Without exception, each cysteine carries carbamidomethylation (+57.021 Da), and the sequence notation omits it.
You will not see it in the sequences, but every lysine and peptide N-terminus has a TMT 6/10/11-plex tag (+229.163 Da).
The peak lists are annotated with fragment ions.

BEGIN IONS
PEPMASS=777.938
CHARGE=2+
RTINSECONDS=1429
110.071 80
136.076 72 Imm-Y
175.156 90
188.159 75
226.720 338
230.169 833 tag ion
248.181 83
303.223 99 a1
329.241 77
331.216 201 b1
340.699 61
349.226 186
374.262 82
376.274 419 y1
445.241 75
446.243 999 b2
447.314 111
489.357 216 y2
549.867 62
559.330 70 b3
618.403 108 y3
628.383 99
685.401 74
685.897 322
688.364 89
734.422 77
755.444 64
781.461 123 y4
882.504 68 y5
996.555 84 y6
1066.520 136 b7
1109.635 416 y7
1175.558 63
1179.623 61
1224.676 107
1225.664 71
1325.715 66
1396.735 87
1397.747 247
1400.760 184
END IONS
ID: TN(+0.98)LNTYEIK (0.99)
PTMs: deamidation on N2
Molecular formula: C64[13C]8H117N13[15N]2O22
Calculated monoisotopic mass: 1553.8707 Da
Explained intensity: 57%
Cleavages seen: 8 of 8
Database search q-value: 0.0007
Precursor neutral mass: 1553.861 Da
Stretches of unproven order: none

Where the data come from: The biological source of the sample is Arabidopsis thaliana. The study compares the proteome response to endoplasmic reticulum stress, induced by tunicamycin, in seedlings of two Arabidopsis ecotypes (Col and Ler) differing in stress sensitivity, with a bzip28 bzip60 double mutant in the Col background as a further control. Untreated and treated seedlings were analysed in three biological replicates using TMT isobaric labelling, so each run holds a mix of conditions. Experimental condition: material: whole seedlings. Digestion enzyme: trypsin. The fragmentation method was HCD, and the measurements were made on Q Exactive.